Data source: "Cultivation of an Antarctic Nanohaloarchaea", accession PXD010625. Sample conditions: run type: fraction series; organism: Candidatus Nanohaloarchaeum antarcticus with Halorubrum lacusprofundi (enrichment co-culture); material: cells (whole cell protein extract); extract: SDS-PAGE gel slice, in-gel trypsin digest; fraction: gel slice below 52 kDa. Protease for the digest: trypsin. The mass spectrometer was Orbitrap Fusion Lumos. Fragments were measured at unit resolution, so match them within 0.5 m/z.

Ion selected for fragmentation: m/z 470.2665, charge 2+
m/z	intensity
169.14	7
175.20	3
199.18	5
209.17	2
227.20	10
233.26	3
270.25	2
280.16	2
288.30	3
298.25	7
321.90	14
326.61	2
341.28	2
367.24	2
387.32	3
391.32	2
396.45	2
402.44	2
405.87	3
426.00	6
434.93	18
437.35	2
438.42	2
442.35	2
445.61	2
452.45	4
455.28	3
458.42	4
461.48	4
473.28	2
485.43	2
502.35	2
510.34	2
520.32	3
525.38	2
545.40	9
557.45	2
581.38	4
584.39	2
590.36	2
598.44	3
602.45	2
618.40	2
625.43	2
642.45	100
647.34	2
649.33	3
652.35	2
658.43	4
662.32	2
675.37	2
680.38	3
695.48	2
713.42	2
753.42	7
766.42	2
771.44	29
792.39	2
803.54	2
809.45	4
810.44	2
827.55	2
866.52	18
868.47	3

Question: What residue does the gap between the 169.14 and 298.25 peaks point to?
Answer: The step is 129.11; glutamate (E) has residue mass 129.04 and matches it.

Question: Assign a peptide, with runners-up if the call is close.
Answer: APEPSAVLR
Estimated probability: 0.99

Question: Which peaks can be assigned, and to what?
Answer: b2 169.14, y1 175.20, y2 288.30, b3 298.25, y6(2+) 321.90, a4 367.24, y3 387.32, y8(2+) 434.93, y4 458.42, y5 545.40, y6-17 625.43, y6 642.45, b7 652.35, y7-18 753.42, y7 771.44, y8 868.47

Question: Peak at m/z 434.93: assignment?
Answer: What appears at m/z 434.93 is y8(2+), namely the last 8 residues (PEPSAVLR), charge 2+.

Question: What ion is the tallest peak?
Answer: m/z 642.45, ion y6, the last 6 residues (PSAVLR), charge 1+.